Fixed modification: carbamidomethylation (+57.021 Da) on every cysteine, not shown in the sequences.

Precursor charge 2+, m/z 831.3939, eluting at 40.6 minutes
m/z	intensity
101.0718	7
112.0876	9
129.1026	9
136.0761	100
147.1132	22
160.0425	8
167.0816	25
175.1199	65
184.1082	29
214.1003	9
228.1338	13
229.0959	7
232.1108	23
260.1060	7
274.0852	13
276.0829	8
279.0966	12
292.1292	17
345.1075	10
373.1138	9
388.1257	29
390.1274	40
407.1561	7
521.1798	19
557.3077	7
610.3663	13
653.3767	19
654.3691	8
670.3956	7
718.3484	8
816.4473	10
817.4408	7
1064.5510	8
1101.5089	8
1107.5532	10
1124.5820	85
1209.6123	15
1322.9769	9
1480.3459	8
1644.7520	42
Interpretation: QMYDYQYPIERR 90%
Modified residues: none; Monoisotopic mass: 1660.7668 Da; Mass error: +3.9 ppm; Neutral mass: 1660.773 Da; Stretches of unproven order: Q1-M2, Y3-D4, Y5-Y7, P8-R11
Fragment annotation: [(101.0718, "a1"), (112.0876, "imm R-NH3"), (136.0761, "imm Y"), (175.1199, "y1"), (232.1108, "a2"), (260.1060, "b2"), (279.0966, "int. YD"), (292.1292, "int. YQ"), (407.1561, "int. DYQ"), (521.1798, "b4-NH3"), (653.3767, "y5-NH3"), (670.3956, "y5"), (816.4473, "y6-NH3"), (1107.5532, "y8-NH3"), (1124.5820, "y8")]

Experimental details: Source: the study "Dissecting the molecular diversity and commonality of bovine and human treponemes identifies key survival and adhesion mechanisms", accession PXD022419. Experimental condition: material: cell pellet. The peptides come from proteins digested with trypsin. Run on Q Exactive.